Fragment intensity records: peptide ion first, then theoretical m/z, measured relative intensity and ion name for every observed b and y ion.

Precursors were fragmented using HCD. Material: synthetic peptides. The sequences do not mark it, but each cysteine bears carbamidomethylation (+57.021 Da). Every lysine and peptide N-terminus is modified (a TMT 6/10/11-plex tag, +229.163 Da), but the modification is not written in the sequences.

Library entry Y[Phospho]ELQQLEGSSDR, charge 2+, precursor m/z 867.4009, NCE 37
[175.119,100] y1
[290.146,8] y2
[377.178,5] y3
[464.210,8] y4
[473.200,34] b1
[521.231,64] y5
[602.242,46] b2
[650.274,20] y6
[715.327,30] b3
[763.358,17] y7
[843.385,48] b4
[971.444,35] b5
[1019.475,11] y9
[1084.528,21] b6
[1132.559,20] y10
[1213.570,23] b7
[1261.602,16] y11
[1559.683,17] b11

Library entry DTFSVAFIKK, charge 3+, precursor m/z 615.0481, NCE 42
[345.197,100] b1
[367.270,15] y2²⁺
[376.276,93] y1
[423.812,13] y3²⁺
[446.245,60] b2
[497.347,23] y4²⁺
[532.865,23] y5²⁺
[582.399,11] y6²⁺
[593.313,40] b3
[625.915,14] y7²⁺
[680.345,72] b4
[699.450,7] y8²⁺
[733.534,36] y2
[734.434,7] b9²⁺
[749.974,14] y9²⁺
[779.414,47] b5
[850.451,63] b6
[993.686,18] y4
[997.519,30] b7
[1064.723,25] y5
[1110.603,14] b8
[1163.792,6] y6
[1250.824,4] y7

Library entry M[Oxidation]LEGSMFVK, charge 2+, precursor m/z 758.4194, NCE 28
[376.276,100] y1
[377.206,49] b1
[475.344,27] y2
[490.290,20] b2
[619.332,29] b3
[622.413,28] y3
[676.354,5] b4
[753.453,18] y4
[763.386,10] b5
[840.485,11] y5
[894.426,8] b6
[897.507,45] y6
[1026.549,21] y7
[1041.495,11] b7
[1139.633,21] y8
[1140.563,18] b8

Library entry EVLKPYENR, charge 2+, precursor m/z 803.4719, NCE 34
[175.119,38] y1
[289.162,100] y2
[359.213,57] b1
[458.281,44] b2
[464.815,12] b4²⁺
[571.365,27] b3
[574.835,10] y7²⁺
[624.369,50] y8²⁺
[678.321,83] y5
[716.416,16] b8²⁺
[928.623,77] b4
[1035.578,32] y6
[1148.662,33] y7
[1247.731,36] y8
[1317.782,42] b7
[1431.825,26] b8

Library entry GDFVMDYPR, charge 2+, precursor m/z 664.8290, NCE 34
[175.119,16] y1
[272.172,11] y2
[287.192,3] b1
[402.219,22] b2
[435.235,100] y3
[549.287,9] b3
[648.355,17] b4
[681.302,2] y5
[779.396,6] b5
[780.371,4] y6
[894.423,79] b6
[927.439,11] y7
[1042.466,2] y8
[1057.486,9] b7
[1154.539,1] b8

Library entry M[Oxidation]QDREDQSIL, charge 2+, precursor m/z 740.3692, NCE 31
[132.102,2] y1
[245.186,8] y2
[377.206,7] b1
[430.727,1] y7²⁺
[453.221,5] b5²⁺
[460.277,5] y4
[505.264,2] b2
[510.735,100] b6²⁺
[574.764,15] b7²⁺
[618.280,43] b8²⁺
[620.291,16] b3
[674.822,65] b9²⁺
[860.447,23] y7
[975.474,2] y8
[1020.462,4] b6
[1103.533,5] y9
[1148.520,1] b7
[1235.552,2] b8